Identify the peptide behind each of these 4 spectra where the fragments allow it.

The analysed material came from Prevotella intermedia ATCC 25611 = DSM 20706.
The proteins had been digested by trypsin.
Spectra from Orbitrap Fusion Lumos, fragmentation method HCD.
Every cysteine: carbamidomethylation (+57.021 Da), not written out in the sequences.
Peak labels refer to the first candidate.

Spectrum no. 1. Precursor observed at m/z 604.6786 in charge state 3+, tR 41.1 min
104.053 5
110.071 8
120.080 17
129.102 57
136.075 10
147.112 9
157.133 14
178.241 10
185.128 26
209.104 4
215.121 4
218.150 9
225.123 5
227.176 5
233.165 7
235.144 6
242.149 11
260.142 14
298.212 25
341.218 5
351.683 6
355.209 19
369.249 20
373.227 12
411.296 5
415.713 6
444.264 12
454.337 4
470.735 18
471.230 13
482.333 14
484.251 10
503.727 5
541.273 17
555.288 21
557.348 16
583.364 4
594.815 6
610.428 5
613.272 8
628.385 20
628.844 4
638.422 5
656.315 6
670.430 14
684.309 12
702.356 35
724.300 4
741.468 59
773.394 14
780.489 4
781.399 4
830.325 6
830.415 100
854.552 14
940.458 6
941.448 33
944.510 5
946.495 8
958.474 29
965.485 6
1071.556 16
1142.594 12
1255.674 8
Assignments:
y8	830.415
b7	741.468
y1-H2O	129.102
y6	702.356
y9-NH3	941.448
y9	958.474
internal IA	185.128
internal IAI	298.212
y5	555.288
internal AILA	369.249
y3	355.209
y9-H2O^2+	470.735
immonium F	120.080
b5	557.348
y10	1071.556
b6	670.430
y7	773.394
internal IA-CO	157.133
b8	854.552
b2	260.142
y9-NH3^2+	471.230
y11	1142.594
b4	444.264
b3	373.227
internal LQ	242.149
y4	484.251
y2	218.150
y1	147.112
immonium H	110.071
y12	1255.674
y6^2+	351.683
y8^2+	415.713
y9-H2O	940.458
internal IL	227.176
internal IAIL	411.296
immonium M	104.053
internal HA	209.104
Peptide candidates: {"MKIAILALQGAFAEHAK": 0.99}

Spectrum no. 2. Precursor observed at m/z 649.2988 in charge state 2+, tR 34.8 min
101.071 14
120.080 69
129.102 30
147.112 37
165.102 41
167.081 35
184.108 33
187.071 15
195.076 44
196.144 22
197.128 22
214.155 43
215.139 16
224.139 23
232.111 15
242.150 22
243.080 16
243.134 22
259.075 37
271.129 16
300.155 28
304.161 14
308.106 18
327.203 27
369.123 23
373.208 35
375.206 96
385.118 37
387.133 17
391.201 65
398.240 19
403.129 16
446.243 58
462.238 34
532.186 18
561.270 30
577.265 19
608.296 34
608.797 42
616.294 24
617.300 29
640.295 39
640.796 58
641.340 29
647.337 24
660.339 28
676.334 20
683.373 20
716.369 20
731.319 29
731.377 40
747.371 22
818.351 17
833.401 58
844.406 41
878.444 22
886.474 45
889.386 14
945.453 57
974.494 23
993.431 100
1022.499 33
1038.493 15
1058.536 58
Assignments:
y3	375.206
immonium F	120.080
y4	446.243
p-H2O^2+ iso1	640.796
y7	731.377
p-H2O^2+	640.295
b2-NH3	259.075
y1	147.112
y10	1022.499
y5	561.270
y1-H2O	129.102
y6	660.339
y8	878.444
b4-NH3	403.129
a1	101.071
Peptide candidates: {"QM(+15.99)GSFAVDAPMK": 0.75, "QMGSFAVDAPM(+15.99)K": 0.25}
Probably co-isolated: GELIGLVGNNGAGK, 2+, precursor 649.86. Ions: b2 187.071, b3 300.155, y7 617.300, y8 716.369, y10 886.474

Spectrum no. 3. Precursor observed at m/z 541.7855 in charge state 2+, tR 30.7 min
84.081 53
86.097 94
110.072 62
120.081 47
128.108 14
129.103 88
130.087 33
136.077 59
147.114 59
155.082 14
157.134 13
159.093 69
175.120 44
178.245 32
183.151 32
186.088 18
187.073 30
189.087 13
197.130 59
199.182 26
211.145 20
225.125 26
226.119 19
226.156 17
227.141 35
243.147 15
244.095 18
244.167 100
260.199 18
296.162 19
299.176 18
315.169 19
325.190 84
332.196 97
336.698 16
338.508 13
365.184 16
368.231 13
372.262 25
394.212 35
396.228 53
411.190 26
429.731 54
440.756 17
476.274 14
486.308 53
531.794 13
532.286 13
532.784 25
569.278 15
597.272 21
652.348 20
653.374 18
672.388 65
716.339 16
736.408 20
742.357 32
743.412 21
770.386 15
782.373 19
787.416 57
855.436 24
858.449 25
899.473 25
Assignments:
y2	244.167
immonium L/I	86.097
y1-H2O	129.103
immonium W	159.093
y5	672.388
a2	197.130
y1	147.114
y6	787.416
y7^2+	429.731
immonium K-NH3	84.081
y4	486.308
y6^2+	394.212
y2-NH3	227.141
y1-NH3	130.087
internal AD	187.073
b4	411.190
b2	225.125
y3	372.262
p-H2O^2+	532.784
y7	858.449
b5	597.272
b3	296.162
y2-H2O	226.156
y5^2+	336.698
internal NK	243.147
a5	569.278
y6-NH3	770.386
Peptide candidates: {"(-17.03)-QLADWNKPK": 0.99}

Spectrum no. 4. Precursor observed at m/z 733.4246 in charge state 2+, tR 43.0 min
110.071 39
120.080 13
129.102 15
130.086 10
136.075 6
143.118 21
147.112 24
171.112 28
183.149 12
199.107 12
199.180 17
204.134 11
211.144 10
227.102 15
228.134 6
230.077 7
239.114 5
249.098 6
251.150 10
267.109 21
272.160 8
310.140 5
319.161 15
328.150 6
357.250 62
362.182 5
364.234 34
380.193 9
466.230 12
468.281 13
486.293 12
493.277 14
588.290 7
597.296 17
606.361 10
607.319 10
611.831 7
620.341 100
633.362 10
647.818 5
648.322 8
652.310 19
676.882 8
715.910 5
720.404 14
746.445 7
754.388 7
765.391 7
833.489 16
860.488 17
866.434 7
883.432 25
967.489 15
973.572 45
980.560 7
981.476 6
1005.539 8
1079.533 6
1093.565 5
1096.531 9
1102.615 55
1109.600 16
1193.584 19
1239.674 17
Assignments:
y10^2+	620.341
y3	357.250
y9	1102.615
y8	973.572
immonium H	110.071
b3	364.234
y1	147.112
internal HE	267.109
y7	860.488
y10	1239.674
a2	199.180
b7	833.489
b9	1109.600
internal EP	227.102
y1-H2O	129.102
b6	720.404
b4	493.277
y4-H2O	468.281
immonium F	120.080
internal PI-CO	183.149
y4	486.293
internal EP-CO	199.107
internal PI	211.144
b5	606.361
internal LH	251.150
y1-NH3	130.086
y5	633.362
internal LHE	380.193
y11^2+	676.882
y6	746.445
b8	980.560
y10-NH3^2+	611.831
internal LN	228.134
internal HE-H2O	249.098
internal HE-CO	239.114
internal LHE-H2O	362.182
Peptide candidates: {"LLHELNLFEPIK": 0.99}